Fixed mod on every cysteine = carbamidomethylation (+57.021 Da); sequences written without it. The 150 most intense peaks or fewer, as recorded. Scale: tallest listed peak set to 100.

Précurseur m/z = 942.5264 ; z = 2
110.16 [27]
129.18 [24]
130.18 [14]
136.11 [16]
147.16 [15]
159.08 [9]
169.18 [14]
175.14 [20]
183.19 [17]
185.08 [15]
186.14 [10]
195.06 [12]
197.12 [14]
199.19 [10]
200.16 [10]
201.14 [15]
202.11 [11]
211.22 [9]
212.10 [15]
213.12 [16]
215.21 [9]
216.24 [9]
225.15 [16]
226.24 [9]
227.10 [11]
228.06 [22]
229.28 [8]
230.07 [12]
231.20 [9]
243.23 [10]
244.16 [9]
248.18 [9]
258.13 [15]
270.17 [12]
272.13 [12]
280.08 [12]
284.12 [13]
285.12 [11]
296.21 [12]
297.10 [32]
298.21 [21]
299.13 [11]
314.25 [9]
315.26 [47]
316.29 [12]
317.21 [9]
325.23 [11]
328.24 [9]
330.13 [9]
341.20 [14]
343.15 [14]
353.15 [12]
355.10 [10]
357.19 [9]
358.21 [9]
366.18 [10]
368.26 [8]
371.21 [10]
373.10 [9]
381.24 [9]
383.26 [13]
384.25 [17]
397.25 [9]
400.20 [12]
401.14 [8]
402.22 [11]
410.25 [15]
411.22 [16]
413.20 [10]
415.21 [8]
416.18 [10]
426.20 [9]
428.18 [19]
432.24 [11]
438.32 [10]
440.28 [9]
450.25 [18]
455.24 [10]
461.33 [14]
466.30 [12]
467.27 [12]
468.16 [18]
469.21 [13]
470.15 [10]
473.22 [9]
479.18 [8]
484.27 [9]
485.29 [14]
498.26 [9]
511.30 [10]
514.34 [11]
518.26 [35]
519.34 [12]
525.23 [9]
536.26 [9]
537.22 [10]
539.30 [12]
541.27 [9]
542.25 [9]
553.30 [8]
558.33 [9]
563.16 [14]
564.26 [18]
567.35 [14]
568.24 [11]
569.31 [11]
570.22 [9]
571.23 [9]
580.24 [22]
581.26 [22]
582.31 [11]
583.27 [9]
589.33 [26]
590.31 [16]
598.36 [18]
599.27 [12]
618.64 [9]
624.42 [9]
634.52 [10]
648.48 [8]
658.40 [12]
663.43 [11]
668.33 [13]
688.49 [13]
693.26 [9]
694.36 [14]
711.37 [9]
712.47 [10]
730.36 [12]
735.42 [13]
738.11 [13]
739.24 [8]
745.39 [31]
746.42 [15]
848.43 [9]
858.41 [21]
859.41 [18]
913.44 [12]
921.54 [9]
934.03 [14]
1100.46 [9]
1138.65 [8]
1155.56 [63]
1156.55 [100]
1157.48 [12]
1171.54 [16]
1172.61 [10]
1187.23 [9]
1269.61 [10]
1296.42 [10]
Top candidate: LNSLSTIPTVIGVAGGEQK 0.98
Molecular formula: C82H142N22O28
Matched intensity: 22%
Observed mass: 1883.038 Da
Order taken from the database: L1-N2, S5-I7, P8-V10, G12-V13, G15-Q18
Matched peaks: 147.16 y1; 200.16 a2; 228.06 b2; 258.13 y2-NH3; 297.10 b3-H2O; 315.26 b3; 400.20 a4; 410.25 b4-H2O; 411.22 b4-NH3; 428.18 b4; 498.26 b5-NH3; 518.26 y5; 519.34 y5 13C; 571.23 y6-H2O; 589.33 y6; 598.36 b6-H2O; 711.37 b7-H2O; 745.39 y8; 746.42 y8 13C; 858.41 y9; 1155.56 y12

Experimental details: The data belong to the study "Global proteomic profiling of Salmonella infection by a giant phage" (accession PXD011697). The analysed material came from Salmonella phage SPN3US. Sample details: material: cells; medium: M9CA medium with glucose. enzyme=trypsin. Instrument | Orbitrap Fusion Lumos. MS2 resolution: low (0.5 m/z tolerance).